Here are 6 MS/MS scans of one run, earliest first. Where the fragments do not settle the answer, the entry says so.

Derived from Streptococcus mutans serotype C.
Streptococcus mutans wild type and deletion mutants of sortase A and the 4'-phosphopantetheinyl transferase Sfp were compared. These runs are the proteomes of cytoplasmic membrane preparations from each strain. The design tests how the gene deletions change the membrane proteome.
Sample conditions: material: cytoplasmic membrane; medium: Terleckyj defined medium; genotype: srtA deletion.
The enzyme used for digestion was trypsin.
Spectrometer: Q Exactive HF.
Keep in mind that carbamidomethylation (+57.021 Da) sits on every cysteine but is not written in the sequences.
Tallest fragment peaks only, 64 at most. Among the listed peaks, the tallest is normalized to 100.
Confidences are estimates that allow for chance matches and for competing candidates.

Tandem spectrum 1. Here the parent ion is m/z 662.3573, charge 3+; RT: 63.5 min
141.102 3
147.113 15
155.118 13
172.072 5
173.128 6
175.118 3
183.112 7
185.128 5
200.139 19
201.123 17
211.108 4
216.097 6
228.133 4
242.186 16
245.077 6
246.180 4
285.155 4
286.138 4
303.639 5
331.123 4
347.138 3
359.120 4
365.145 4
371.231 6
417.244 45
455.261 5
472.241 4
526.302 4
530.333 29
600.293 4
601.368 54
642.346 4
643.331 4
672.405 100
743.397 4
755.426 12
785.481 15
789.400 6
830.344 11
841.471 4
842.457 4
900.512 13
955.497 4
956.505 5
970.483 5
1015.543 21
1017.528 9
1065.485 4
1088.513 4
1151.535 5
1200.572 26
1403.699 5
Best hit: LKQ(deam)PSSLSQDDIAALGNVK, confident, 98%
Mods: deamidation on Q3
Backbone bonds with an ion: 14 of 18
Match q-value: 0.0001
From protein: Glucosyltransferase-SI (gtfC, P13470)
Measured neutral mass: 1984.050 Da
Fragment ions:
147.113 → y(1)
172.072 → internal GN
173.128 → internal SL-CO
183.112 → internal SL-H2O
185.128 → internal IA
201.123 → internal SL
216.097 → internal SQ
242.186 → b(2)
246.180 → y(2)
285.155 → internal LGN
331.123 → internal SQD
359.120 → internal QDD
371.231 → b(3)
417.244 → y(4)
472.241 → internal PSSLS
530.333 → y(5)
600.293 → internal PSSLSQ
601.368 → y(6)
642.346 → b(6)
672.405 → y(7)
755.426 → b(7)
785.481 → y(8)
842.457 → b(8)
900.512 → y(9)
1015.543 → y(10)
1200.572 → b(11)

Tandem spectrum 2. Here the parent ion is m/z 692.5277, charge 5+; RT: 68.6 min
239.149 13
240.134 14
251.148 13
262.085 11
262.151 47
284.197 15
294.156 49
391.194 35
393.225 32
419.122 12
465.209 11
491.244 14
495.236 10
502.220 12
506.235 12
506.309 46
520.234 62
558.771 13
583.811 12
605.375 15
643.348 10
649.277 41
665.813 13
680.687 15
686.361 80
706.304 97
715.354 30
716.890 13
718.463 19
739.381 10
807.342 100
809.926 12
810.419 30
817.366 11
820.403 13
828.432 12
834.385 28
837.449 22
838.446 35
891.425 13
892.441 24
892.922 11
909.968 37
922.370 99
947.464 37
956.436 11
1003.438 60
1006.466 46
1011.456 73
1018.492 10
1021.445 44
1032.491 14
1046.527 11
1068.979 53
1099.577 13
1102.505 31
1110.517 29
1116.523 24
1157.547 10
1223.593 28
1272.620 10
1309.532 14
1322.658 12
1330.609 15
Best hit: LVVGHVLSCE(me)DVPETHLHLCQVDTGEEESR, doubtful, 25% or LVVGHVLSCED(me)VPETHLHLCQVDTGEEESR, doubtful, 15%
Too few site-determining ions to place the modification firmly.
Measured neutral mass: 3457.602 Da
Fragment ions, taking the likeliest candidate:
251.148 → internal HL
262.151 → y(2)
294.156 → internal VGH
391.194 → y(3)
393.225 → internal VVGH
419.122 → internal CE(me)D
465.209 → internal PETH
502.220 → y(4)-H2O
506.309 → b(5)
520.234 → y(4)
605.375 → b(6)
649.277 → y(5)
706.304 → y(6)
715.354 → internal PETHLH
718.463 → b(7)
807.342 → y(7)
922.370 → y(8)
1003.438 → y(9)-H2O
1011.456 → y(17)-H2O++
1021.445 → y(9)
1068.979 → y(18)++
1223.593 → b(11)
1309.532 → y(11)
1322.658 → b(12)

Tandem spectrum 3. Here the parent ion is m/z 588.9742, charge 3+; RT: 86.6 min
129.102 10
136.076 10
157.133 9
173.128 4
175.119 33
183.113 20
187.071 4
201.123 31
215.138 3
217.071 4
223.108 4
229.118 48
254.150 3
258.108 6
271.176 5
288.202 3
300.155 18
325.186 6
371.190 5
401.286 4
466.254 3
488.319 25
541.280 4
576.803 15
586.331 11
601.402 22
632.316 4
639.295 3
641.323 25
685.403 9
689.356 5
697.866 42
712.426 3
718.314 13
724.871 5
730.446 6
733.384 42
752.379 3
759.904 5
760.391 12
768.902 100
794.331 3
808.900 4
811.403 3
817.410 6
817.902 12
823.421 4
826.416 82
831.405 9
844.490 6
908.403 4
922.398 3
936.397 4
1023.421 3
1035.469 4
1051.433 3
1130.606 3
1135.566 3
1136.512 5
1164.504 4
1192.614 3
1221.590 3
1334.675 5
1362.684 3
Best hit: LDAALEASQNELSLIR, carrying a sodium ion in place of a proton (+21.982 Da) at an undetermined site, fairly confident, 90%
From protein: Phosphoenolpyruvate-protein phosphotransferase (ptsI, P45595)
Measured neutral mass: 1763.901 Da
Fragment ions:
175.119 → y(1)
187.071 → internal DA
201.123 → a(2)
229.118 → b(2)
258.108 → internal DAA
271.176 → y(2)-NH3
288.202 → y(2)
300.155 → b(3)
371.190 → b(4)
401.286 → y(3)
488.319 → y(4)
601.402 → y(5)
632.316 → y(11)-H2O++
641.323 → y(11)++
689.356 → y(12)-NH3++
697.866 → y(12)++
724.871 → y(13)-NH3++
730.446 → y(6)
733.384 → y(13)++
759.904 → y(14)-H2O++
760.391 → y(14)-NH3++
768.902 → y(14)++
817.410 → y(15)-H2O++
817.902 → y(15)-NH3++
826.416 → y(15)++
844.490 → y(7)
1035.469 → b(10)
1130.606 → y(10)
1136.512 → a(11)
1164.504 → b(11)

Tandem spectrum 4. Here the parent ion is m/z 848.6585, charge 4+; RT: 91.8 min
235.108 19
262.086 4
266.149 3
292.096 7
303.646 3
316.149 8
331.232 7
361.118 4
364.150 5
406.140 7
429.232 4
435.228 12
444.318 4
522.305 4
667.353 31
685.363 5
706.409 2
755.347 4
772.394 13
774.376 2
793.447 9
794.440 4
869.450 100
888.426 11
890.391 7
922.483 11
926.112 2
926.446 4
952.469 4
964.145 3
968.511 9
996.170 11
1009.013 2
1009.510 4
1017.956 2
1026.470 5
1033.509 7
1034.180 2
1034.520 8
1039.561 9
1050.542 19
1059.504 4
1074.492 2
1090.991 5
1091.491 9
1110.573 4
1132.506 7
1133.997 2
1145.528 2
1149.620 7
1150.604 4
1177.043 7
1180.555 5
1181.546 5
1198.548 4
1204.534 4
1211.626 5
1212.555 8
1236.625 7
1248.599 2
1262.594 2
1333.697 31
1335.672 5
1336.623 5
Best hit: SGM(ox)NPLITNSLVNRTDDNAETAAVPSYSFIR with a sodium ion in place of a proton (+21.982 Da) (unlocalised), tentative, 40%
Measured neutral mass: 3390.605 Da
Fragment ions:
235.108 → internal SF
262.086 → internal M(ox)N
292.096 → b(3)
406.140 → b(4)
435.228 → y(7)++
522.305 → y(4)
667.353 → y(5)-H2O
685.363 → y(5)
772.394 → y(6)
774.376 → y(14)++
869.450 → y(7)
888.426 → y(24)+++
926.112 → y(25)+++
926.446 → b(9)-H2O
968.511 → y(8)
996.170 → y(27)+++
1034.180 → y(28)+++
1034.520 → y(28)+++ M+1
1039.561 → y(9)
1090.991 → b(20)++
1091.491 → b(20)++ M+1
1110.573 → y(10)
1132.506 → b(21)-H2O++
1177.043 → b(22)++
1211.626 → y(11)
1212.555 → b(23)++

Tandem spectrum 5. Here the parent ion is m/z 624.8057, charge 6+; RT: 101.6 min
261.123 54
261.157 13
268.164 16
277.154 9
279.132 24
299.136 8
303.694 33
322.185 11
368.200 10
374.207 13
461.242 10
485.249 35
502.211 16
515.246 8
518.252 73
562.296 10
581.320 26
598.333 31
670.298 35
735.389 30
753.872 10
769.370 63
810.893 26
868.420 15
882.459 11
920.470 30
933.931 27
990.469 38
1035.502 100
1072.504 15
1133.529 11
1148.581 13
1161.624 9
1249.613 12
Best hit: FIENEEGKWLYLGEDGAAVTGSQTIN(deam)GQHLYFR, fairly confident, 90%
Mods: deamidation on N26
Backbone bonds with an ion: 10 of 32
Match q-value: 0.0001
From protein: Glucosyltransferase-I (gtfB, P08987)
Measured neutral mass: 3742.791 Da
Fragment ions:
261.157 → b(2)
277.154 → internal LY
322.185 → y(2)
368.200 → y(5)++
485.249 → y(3)
518.252 → y(8)++
598.333 → y(4)
735.389 → y(5)
920.470 → y(7)
1035.502 → y(8)
1133.529 → b(9)
1148.581 → y(9)
1249.613 → y(10)

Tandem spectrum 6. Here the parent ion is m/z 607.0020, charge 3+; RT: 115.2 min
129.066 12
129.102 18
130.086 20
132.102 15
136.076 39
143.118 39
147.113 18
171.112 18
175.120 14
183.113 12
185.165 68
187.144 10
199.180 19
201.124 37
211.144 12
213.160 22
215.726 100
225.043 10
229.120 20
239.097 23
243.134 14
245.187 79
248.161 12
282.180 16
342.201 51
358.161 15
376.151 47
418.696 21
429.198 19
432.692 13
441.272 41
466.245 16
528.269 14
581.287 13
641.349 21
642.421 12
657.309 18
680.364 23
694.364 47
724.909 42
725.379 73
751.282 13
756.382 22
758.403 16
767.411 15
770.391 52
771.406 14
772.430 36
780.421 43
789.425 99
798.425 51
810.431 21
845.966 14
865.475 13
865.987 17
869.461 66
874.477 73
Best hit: AGIEVENIIISPLALTK + a calcium ion in place of two protons (+37.947 Da) (site open), fairly confident, 90%
From protein: Cell division protein FtsA (ftsA, A0AAX1JZP4)
Measured neutral mass: 1817.984 Da
Fragment ions:
129.066 → b(2)
129.102 → y(1)-H2O
130.086 → y(1)-NH3
147.113 → y(1)
248.161 → y(2)
282.180 → internal PLA
342.201 → internal IEV
642.421 → y(6)
724.909 → y(13)++
751.282 → b(7)
780.421 → y(14)-H2O++
789.425 → y(14)++
845.966 → y(15)++
865.475 → y(16)-H2O++
874.477 → y(16)++